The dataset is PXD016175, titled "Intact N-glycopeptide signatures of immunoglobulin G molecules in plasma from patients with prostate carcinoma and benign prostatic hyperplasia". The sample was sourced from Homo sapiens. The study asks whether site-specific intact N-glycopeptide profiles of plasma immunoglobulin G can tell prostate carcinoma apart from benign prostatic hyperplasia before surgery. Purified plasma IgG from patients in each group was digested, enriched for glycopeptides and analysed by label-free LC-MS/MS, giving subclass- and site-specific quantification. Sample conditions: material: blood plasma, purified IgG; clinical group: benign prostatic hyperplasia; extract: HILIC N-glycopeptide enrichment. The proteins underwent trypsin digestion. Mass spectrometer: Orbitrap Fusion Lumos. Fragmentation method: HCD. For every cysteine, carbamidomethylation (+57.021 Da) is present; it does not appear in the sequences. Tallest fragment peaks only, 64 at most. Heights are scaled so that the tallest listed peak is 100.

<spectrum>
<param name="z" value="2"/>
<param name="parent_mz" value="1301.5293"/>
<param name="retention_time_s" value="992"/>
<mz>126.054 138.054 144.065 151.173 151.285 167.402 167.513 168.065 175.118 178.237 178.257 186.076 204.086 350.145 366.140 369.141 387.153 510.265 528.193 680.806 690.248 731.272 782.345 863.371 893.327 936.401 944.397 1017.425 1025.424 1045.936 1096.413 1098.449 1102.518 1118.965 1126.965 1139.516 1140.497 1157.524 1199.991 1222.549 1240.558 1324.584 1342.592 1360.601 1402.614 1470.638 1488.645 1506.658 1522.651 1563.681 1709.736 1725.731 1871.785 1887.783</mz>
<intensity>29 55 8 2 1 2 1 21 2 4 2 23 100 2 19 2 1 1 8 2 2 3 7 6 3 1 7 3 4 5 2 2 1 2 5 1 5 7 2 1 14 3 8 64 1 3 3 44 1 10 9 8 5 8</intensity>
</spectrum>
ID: EEQFN(+1444.53)STFR
Confidence: 90%
Alternative assignments: none in contention
Mods: an N-glycan of composition HexNAc4Hex3Fuc1 on N5; Chemical formula: C106H164N18O57; Calculated mass: 2601.0488 Da; Intensity explained: 78%; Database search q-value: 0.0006; From protein: Immunoglobulin heavy constant gamma 2 (IGHG2, P01859); Protein positions: 172-180; Species: Homo sapiens; Order taken from the database: E1-Q3, F4-N5, S6-F8
Identified fragments:
138.054 oxonium HexNAc fragment
144.065 oxonium HexNAc fragment
168.065 oxonium HexNAc-2H2O
175.118 y1
186.076 oxonium HexNAc-H2O
204.086 oxonium HexNAc
366.140 oxonium HexHexNAc
369.141 b3-H2O
387.153 b3
510.265 y4
528.193 oxonium Hex2HexNAc
680.806 Y1++
782.345 Y2++
863.371 Y3++
944.397 Y4++
1025.424 Y5++
1157.524 Y0
1360.601 Y1
1506.658 Y1+Fuc
1563.681 Y2
1709.736 Y2+Fuc
1725.731 Y3
1887.783 Y4